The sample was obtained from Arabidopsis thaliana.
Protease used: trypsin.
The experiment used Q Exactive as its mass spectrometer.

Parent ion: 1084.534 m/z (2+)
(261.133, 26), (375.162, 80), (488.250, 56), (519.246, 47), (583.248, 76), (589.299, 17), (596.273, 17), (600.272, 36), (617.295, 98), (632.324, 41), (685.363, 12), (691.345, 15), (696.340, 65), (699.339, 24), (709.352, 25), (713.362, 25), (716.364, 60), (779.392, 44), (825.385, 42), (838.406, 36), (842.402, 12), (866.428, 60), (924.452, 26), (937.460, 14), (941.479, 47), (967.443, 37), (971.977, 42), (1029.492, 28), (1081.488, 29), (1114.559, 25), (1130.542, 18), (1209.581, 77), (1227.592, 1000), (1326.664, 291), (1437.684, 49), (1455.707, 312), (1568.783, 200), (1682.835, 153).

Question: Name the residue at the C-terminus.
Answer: It is lysine (K).

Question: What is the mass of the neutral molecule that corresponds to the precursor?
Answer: Result 2167.053 Da; calc: (m/z − 1.00728) × 2.

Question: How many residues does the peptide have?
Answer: The peptide has 19 residues.

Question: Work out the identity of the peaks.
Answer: 519.246 y(4), 632.324 y(5) +L, 779.392 y(6) +F, 866.428 y(7) +S, 1029.492 y(8) +Y, 1130.542 y(9) +T, 1227.592 y(10) +P, 1326.664 y(11) +V, 1455.707 y(12) +E, 1568.783 y(13) +L, 1682.835 y(14) +N, 971.977 y(16)^2+ +PY, 600.272 b(6), 713.362 b(7) +L, 842.402 b(8) +E, 941.479 b(9) +V, 1209.581 y(10)-H2O, 1437.684 y(12)-H2O, 583.248 b(6)-NH3, 696.340 b(7)-NH3, 825.385 b(8)-NH3, 924.452 b(9)-NH3, 488.250 PYNL internal, 596.273 PTYSF internal, 617.295 PYNLE internal, 709.352 PTYSFL internal, 716.364 PYNLEV internal

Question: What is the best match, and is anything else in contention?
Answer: GPAPYNLEVPTYSFLEENK
Estimated probability: 0.99

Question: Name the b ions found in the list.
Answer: b6, b7, b8 and b9.

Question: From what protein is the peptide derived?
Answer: Cytochrome b-c1 complex subunit Rieske-1, mitochondrial (UCR1-1, Q94JS0), residues 250 to 268; it is shared, with other genes numbering 5.

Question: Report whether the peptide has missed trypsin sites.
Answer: No site was missed.

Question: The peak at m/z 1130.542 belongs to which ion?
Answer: At m/z 1130.542 the ion is y(9), which denotes the last 9 residues (TYSFLEENK), charge 1+.